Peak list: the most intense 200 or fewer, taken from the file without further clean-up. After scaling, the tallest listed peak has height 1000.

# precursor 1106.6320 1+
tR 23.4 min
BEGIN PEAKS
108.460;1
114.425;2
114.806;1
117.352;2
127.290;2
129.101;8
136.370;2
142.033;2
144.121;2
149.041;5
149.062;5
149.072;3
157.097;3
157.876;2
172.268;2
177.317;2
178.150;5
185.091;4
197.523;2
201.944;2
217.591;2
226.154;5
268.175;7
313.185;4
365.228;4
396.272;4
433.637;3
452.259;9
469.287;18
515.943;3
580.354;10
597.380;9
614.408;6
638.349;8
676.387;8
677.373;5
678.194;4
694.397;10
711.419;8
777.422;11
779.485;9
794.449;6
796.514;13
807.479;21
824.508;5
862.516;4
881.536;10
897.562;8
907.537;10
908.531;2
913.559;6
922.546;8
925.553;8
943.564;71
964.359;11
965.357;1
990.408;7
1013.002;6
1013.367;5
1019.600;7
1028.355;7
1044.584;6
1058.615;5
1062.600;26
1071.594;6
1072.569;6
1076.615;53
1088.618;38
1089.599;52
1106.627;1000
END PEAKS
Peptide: SPKRKNITY [0.99]
Error: +0.3 ppm; Intensity explained: 79%; Bonds covered: 8 of 8; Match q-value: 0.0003; Protein match: OCIA domain-containing protein 1 (OCIAD1, Q9NX40); Position in protein: 191-199; Order not shown by the fragments: none
Assigned peaks: 157.097 is a2+; 185.091 is b2+; 226.154 is internal PK; 313.185 is b3+; 452.259 is b4-NH3+; 469.287 is b4+; 580.354 is b5-NH3+; 597.380 is b5+; 638.349 is y5+; 694.397 is b6-NH3+; 711.419 is b6+; 777.422 is y6-NH3+; 794.449 is y6+; 796.514 is a7+; 807.479 is b7-NH3+; 824.508 is b7+; 897.562 is a8+; 907.537 is b8-H2O+; 922.546 is y7+; 925.553 is b8+; 1019.600 is y8+; 1088.618 is precursor-H2O+; 1089.599 is precursor-NH3+; 1106.627 is precursor+

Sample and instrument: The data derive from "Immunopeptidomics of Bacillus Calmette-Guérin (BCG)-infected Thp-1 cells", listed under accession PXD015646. Recorded for this sample: organism: Homo sapiens infected with Mycobacterium bovis BCG; strain: THP-1; material: macrophage-like cells (PMA-differentiated); treatment: infection with BCG-GFP; extract: HLA class I-bound peptides (W6/32 immunoprecipitation); fraction: pooled odd HPLC fractions. No protease was used to prepare these peptides. Measurements were performed with Orbitrap Fusion Lumos as the instrument.